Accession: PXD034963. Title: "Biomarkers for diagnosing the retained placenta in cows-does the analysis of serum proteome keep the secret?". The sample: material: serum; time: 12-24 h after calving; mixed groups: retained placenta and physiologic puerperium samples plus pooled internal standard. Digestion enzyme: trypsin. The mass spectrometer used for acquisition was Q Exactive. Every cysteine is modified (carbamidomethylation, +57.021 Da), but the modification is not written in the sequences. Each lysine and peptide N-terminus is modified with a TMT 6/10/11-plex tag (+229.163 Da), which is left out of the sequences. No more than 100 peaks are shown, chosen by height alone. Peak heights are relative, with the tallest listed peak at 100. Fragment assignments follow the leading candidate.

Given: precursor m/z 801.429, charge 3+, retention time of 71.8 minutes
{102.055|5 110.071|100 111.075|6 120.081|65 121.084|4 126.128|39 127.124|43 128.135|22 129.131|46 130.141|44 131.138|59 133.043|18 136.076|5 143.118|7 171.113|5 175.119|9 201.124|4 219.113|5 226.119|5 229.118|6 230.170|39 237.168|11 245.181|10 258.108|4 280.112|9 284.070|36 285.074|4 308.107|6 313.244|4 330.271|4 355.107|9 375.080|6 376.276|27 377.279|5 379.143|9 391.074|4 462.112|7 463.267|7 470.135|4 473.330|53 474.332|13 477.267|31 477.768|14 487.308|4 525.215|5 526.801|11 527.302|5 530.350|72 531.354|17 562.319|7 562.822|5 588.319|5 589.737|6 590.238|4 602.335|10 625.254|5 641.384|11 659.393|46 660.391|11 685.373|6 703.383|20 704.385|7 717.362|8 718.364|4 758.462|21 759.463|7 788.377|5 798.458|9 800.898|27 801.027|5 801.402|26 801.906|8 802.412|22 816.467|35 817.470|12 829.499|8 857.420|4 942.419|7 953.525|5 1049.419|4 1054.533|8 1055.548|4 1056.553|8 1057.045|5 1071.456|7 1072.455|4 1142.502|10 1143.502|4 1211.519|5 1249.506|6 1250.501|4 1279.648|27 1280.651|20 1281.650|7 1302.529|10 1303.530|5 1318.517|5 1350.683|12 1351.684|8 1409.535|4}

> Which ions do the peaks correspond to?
{"175.119": "y1", "1054.533": "y10", "1279.648": "y12", "1350.683": "y13", "602.335": "b4", "703.383": "b5", "816.467": "b6", "953.525": "b7", "477.267": "b7++", "526.801": "b8++", "562.319": "b9++", "685.373": "b5-H2O", "798.458": "b6-H2O", "102.055": "Imm-E", "110.071": "Imm-H", "120.081": "Imm-F", "230.170": "cleaved tag", "126.128": "reporter", "127.124": "reporter", "128.135": "reporter", "129.131": "reporter", "130.141": "reporter", "131.138": "reporter", "111.075": "Imm-H isotope", "121.084": "Imm-F isotope", "477.768": "b7++ isotope", "527.302": "b8++ isotope", "562.822": "b9++ isotope", "704.385": "b5 isotope", "817.470": "b6 isotope", "1280.651": "y12 isotope", "1281.650": "y12 2nd isotope", "1351.684": "y13 isotope"}

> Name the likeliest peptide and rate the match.
  AEATTLHVAPQGSAMVVSTFR (prob. 0.99)

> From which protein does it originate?
Complement component C8 gamma chain (C8G, A0A3Q1MRQ2), residues 220 to 240.